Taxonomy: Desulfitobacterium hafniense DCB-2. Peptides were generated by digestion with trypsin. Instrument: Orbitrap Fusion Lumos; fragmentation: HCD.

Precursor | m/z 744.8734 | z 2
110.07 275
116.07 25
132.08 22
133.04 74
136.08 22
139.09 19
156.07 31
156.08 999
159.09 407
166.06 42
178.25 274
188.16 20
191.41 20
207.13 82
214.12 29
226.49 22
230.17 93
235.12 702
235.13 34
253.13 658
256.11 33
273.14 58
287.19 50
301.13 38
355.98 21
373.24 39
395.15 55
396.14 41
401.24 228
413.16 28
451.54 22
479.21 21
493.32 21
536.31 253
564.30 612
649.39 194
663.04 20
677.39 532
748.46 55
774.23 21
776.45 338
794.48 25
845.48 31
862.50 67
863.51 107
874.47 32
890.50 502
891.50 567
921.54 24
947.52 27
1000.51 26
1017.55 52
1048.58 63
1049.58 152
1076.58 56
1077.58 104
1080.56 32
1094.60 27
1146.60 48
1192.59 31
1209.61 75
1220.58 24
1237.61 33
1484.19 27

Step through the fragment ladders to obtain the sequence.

The precursor sits at m/z 744.8734 with charge 2+, so the neutral mass is 1487.732 Da.

y ladder as read from the C-terminus, with water plus a proton (19.018) as the base:
y1 156.08: +137.06 = H
y2 253.13: +97.05 = P
y3 413.16: +160.03 = C(+57.02)
Mass difference, last y ion to MH+: 1075.58 = a gap (residues unknown)

b ions, from the N-terminus, starting at a proton (1.007):
b1 287.19: +286.18 = G with the terminal +229.16
b2 401.24: +114.05 = N
b3 564.30: +163.06 = Y
b4 677.39: +113.09 = L/I
b5 776.45: +99.06 = V
b6 890.50: +114.05 = N
b7 1076.58: +186.08 = W
Gap from the last b ion to MH+ - H2O: 394.15 = a gap (residues unknown)

The match is the peptide [TMT6plex]-GNYIVNWC[Carbamidomethyl]PH. Its calculated mass is 1487.718 Da. Caveat: nothing in these steps tells L from I.

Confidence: 0.99
Peak labels: imm H (110.07) | imm C(cam) (133.04) | imm Y (136.08) | y1 (156.08) | imm W (159.09) | VN internal (214.12) | intact tag (230.17) | y2-H2O (235.12) | y2 (253.13) | NW-CO internal (273.14) | b1 (287.19) | NW internal (301.13) | a2 (373.24) | y3-H2O (395.15) | b2 (401.24) | y3 (413.16) | a3 (536.31) | b3 (564.30) | a4 (649.39) | b4 (677.39) | a5 (748.46) | b5 (776.45) | a6 (862.50) | b6 (890.50) | b6 M+1 (891.50) | a7 (1048.58) | b7 (1076.58)